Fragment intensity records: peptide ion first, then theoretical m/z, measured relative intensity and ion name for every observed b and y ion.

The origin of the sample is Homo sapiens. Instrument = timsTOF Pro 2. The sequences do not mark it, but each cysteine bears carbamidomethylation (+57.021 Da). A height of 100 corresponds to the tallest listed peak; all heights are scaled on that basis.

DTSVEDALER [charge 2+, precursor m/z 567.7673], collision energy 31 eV
217.082: 32 [b2]
304.114: 22 [b3]
304.162: 14 [y2]
403.182: 29 [b4]
417.246: 19 [y3]
488.283: 62 [y4]
532.225: 27 [b5]
603.310: 56 [y5]
732.352: 53 [y6]
831.421: 73 [y7]
918.453: 100 [y8]
1019.500: 32 [y9]

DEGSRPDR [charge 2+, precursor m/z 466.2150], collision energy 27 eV
245.077: 92 [b2]
302.098: 48 [b3]
387.199: 100 [y3]
545.231: 45 [b5]
642.284: 75 [b6]
757.311: 55 [b7]
816.396: 36 [y7]

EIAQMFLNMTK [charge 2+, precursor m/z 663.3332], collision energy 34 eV
243.134: 36 [b2]
248.160: 8 [y2]
379.201: 19 [y3]
442.230: 38 [b4]
493.244: 100 [y4]
573.270: 16 [b5]
606.328: 65 [y5]
720.339: 8 [b6]
753.396: 77 [y6]
833.423: 9 [b7]
884.437: 33 [y7]
1012.495: 9 [y8]
1083.533: 34 [y9]

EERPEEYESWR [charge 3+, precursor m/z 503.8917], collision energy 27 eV
321.148: 29 [b5^2+]
361.198: 100 [y2]
385.669: 53 [b6^2+]
415.194: 46 [b3]
435.193: 60 [y6^2+]
448.230: 69 [y3]
467.201: 26 [b7^2+]
512.246: 23 [b4]
577.273: 96 [y4]
626.291: 50 [y9^2+]
641.289: 8 [b5]
690.813: 52 [y10^2+]
740.336: 27 [y5]
770.332: 41 [b6]
869.379: 8 [y6]
933.395: 10 [b7]
998.421: 23 [y7]

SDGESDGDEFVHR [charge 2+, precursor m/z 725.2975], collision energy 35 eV
260.088: 30 [b3]
312.178: 100 [y2]
389.130: 51 [b4]
411.246: 39 [y3]
476.162: 86 [b5]
558.315: 31 [y4]
591.189: 37 [b6]
687.357: 34 [y5]
802.384: 16 [y6]
859.406: 14 [y7]
892.280: 17 [b9]
974.433: 14 [y8]
1061.465: 41 [y9]
1190.507: 34 [y10]

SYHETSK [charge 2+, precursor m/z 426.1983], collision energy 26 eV
234.145: 67 [y2]
251.103: 9 [b2]
335.193: 43 [y3]
388.162: 44 [b3]
464.235: 62 [y4]
517.204: 50 [b4]
601.294: 100 [y5]
618.252: 19 [b5]
705.284: 8 [b6]
764.357: 31 [y6]